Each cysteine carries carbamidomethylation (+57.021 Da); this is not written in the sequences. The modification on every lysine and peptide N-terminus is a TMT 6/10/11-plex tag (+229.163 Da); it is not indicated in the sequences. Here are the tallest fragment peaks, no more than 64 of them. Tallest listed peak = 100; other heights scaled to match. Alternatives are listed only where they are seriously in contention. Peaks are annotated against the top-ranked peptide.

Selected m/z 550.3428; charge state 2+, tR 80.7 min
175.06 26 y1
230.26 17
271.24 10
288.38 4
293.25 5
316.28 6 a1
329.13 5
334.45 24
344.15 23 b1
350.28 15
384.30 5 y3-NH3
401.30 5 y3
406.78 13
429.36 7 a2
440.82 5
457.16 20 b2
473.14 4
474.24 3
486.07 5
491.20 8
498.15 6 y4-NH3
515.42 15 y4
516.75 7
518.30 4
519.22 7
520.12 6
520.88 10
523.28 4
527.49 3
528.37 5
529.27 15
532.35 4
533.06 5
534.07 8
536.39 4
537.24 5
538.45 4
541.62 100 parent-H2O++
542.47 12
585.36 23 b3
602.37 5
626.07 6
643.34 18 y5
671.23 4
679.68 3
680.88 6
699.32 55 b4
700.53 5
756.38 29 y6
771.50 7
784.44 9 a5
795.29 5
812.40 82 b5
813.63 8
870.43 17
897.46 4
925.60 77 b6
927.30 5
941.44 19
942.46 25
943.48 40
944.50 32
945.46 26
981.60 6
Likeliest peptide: NLQNLIR (prob. 0.65); or NLQNLLR (prob. 0.35)
Observed mass: 1098.671 Da

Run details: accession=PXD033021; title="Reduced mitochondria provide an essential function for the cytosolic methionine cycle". Sampled organism(s): Paratrimastix pyriformis. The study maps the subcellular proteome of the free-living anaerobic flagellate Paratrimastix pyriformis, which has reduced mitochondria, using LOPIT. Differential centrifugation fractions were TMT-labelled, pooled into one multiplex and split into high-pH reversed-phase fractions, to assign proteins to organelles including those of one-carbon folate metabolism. Conditions of this sample: material: cells; tmt channels: differential centrifugation subcellular fractions (LOPIT). Enzyme used for proteolysis: trypsin. Fragment spectra were generated by CID and measured on Orbitrap Fusion. Fragments were measured at unit resolution, so match them within 0.5 m/z.